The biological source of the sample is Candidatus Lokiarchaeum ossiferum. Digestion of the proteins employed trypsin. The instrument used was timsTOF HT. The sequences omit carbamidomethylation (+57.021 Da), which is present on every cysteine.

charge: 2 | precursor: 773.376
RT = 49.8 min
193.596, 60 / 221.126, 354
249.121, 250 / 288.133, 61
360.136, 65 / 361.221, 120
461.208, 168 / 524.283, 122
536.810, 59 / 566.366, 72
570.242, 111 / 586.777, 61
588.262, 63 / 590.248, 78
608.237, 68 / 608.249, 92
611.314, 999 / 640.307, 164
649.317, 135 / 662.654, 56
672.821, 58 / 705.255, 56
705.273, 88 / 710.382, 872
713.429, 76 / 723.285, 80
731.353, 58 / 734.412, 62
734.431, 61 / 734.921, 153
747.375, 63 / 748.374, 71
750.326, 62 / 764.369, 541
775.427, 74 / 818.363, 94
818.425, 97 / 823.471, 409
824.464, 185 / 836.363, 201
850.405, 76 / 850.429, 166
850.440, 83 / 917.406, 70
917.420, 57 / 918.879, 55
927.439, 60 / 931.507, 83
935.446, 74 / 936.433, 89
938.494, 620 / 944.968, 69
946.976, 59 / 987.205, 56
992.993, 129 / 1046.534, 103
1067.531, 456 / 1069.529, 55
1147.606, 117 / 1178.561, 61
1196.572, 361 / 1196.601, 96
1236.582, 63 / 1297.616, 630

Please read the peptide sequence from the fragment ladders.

The 2+ precursor at m/z 773.376 corresponds to a neutral mass of 1544.737 Da.

With water plus a proton (19.018) as the starting point, the y ladder from the C-terminus reads:
y(n) 361.221: +342.203 = a gap, left open
y(n) 524.283: +163.062 = Y
y(n) 611.314: +87.031 = S
y(n) 710.382: +99.068 = V
y(n) 823.471: +113.089 = L/I
y(n) 938.494: +115.023 = D
y(n) 1067.531: +129.037 = E
y(n) 1196.572: +129.041 = E
y(n) 1297.616: +101.044 = T
The last y ion falls 248.13 short of MH+, which corresponds to a gap consistent with F + T

b-ion series, N-terminus onward, starting at 1.007 (a proton):
b2 249.121: +248.114 = a gap consistent with F + T
b(n) 608.249: +359.128 = a gap, left open
b(n) 723.285: +115.036 = D
b(n) 836.363: +113.078 = L/I
b(n) 935.446: +99.083 = V

Combined: (248.114 Da)TEEDLVSY(342.203 Da). These steps give only the mass of each gap. Read L as L or I.

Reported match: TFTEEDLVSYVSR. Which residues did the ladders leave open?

TF accounts for the 248.114 gap (calc. 248.116).
VSR accounts for the 342.203 gap (calc. 342.202).
The whole peptide comes to 1544.736 Da, against 1544.737 measured.

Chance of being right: 99%
Peak assignments: 611.314 is y5+, 710.382 is y6+, 1297.616 is y11+, 938.494 is y8+, 764.369 is prec-H2O++, 1067.531 is y9+, 823.471 is y7+, 1196.572 is y10+, 221.126 is a2+, 249.121 is b2+, 836.363 is b7+, 461.208 is b4-H2O+, 640.307 is y11-H2O++, 649.317 is y11++, 524.283 is y4+, 361.221 is y3+, 818.363 is b7-H2O+, 608.249 is b5+, 705.273 is b6-H2O+, 723.285 is b6+, 590.248 is b5-H2O+, 935.446 is b8+, 1178.561 is y10-H2O+, 917.420 is b8-H2O+